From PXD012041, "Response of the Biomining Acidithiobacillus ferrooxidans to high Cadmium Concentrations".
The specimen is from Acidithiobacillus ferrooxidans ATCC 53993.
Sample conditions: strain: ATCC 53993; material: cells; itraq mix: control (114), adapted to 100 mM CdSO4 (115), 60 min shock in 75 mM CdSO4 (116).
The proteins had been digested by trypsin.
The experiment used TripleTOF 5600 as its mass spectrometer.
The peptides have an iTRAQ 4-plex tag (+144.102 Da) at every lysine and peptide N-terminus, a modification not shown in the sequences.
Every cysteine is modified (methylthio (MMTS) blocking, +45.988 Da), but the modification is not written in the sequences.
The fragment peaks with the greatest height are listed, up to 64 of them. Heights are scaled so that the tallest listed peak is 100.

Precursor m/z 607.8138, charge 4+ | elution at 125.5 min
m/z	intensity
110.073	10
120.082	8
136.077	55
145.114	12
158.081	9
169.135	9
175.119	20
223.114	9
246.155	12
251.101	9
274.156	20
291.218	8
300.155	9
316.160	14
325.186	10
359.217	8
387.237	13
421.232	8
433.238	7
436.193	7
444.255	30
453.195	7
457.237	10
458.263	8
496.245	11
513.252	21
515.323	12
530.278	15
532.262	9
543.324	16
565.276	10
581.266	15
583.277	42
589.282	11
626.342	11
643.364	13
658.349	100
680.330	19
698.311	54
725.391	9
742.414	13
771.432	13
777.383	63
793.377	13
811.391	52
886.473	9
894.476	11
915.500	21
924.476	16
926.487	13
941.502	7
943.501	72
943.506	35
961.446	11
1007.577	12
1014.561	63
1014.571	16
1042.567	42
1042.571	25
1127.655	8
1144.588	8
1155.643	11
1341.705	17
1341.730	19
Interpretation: NRDIVSGGVLEGYILDSYSAR
Probability: 0.99
Modifications: only the fixed ones; Molecular formula: C103[13C]3H170N29[15N]O35; Precursor error: -10.5 ppm; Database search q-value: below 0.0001; Species: Acidithiobacillus ferrooxidans
Peaks accounted for:
- 175.119: y1
- 246.155: y2
- 496.245: y4
- 583.277: y5
- 698.311: y6
- 811.391: y7
- 924.476: y8
- 530.278: b3
- 643.364: b4
- 886.473: b7
- 943.506: b8
- 1042.571: b9
- 1155.643: b10
- 1341.730: b12
- 316.160: y3-NH3
- 565.276: y5-H2O
- 793.377: y7-H2O
- 513.252: b3-NH3
- 626.342: b4-NH3
- 926.487: b8-NH3
- 1014.571: a9
- 1127.655: a10
- 300.155: LEG internal
- 136.077: Y immonium